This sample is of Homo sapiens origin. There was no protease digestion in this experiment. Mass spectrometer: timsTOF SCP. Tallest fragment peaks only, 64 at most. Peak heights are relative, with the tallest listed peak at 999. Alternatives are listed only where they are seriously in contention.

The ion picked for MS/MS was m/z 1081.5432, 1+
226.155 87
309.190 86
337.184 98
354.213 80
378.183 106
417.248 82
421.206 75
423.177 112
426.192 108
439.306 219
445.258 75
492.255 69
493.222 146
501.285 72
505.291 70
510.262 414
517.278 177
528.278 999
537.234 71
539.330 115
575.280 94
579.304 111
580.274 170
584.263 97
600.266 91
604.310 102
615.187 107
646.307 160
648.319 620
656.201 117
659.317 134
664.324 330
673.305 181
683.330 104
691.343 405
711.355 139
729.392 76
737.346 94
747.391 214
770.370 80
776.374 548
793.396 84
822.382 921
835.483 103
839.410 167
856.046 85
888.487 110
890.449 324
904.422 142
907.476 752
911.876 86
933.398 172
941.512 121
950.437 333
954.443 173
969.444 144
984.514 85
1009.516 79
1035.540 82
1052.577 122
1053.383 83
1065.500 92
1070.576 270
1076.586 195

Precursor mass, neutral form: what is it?
Neutral mass: 1080.536 Da; formula: (m/z − 1.00728) × 1.

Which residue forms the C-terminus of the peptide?
Leucine or isoleucine, symbol L/I.

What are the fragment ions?
907.48 is y7, 528.28 is b5, 691.34 is b6 +Y, 822.38 is b7 +M, 950.44 is b8 +Q, 537.23 is y4-NH3, 793.40 is y6-NH3, 890.45 is y7-NH3, 510.26 is b5-H2O, 354.21 is PKQ internal, 423.18 is QYM internal, 517.28 is PKQY internal, 648.32 is PKQYM internal, 776.37 is PKQYMQ internal

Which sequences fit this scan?
SSPKQYMQL, probability 99%

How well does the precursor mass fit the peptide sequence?
The computed m/z is 1081.5347; the error is therefore +7.9 ppm.

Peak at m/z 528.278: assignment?
The signal at m/z 528.278 corresponds to b5, namely the first 5 residues (SSPKQ), charge 1+.